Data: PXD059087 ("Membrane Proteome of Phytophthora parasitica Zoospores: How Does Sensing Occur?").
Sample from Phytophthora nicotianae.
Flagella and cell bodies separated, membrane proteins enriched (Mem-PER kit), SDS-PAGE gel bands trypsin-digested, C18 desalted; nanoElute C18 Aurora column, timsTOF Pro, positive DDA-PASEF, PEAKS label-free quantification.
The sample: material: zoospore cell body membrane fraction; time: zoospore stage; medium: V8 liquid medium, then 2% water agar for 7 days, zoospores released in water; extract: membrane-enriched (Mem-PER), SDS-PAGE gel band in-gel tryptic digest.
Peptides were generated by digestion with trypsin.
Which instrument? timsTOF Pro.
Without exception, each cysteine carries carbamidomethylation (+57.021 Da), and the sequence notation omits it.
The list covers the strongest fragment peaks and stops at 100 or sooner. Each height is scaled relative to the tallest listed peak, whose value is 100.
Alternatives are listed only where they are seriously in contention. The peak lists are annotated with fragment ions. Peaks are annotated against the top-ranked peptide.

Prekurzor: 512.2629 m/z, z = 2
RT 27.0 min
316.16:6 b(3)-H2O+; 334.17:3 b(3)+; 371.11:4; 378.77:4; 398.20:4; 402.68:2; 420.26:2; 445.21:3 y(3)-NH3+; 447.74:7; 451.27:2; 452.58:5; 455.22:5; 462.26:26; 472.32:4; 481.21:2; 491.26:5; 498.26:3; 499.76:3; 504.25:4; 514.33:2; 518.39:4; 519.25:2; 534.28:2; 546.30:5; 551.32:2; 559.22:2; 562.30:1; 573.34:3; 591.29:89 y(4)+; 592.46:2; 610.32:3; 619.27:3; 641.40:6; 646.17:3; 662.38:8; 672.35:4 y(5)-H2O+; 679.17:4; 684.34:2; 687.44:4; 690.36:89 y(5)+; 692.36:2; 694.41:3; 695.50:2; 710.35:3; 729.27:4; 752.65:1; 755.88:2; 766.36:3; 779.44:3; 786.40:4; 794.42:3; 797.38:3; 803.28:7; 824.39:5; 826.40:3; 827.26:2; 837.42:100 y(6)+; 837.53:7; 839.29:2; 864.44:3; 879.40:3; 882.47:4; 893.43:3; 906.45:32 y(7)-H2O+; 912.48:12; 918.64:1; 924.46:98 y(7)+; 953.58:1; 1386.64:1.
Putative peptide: VSFVETWR
Reliability: strong
Next best: none
Modifications: none
Explained intensity: 65%
Bond coverage: 4 of 7
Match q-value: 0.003
Neutral mass: 1022.511 Da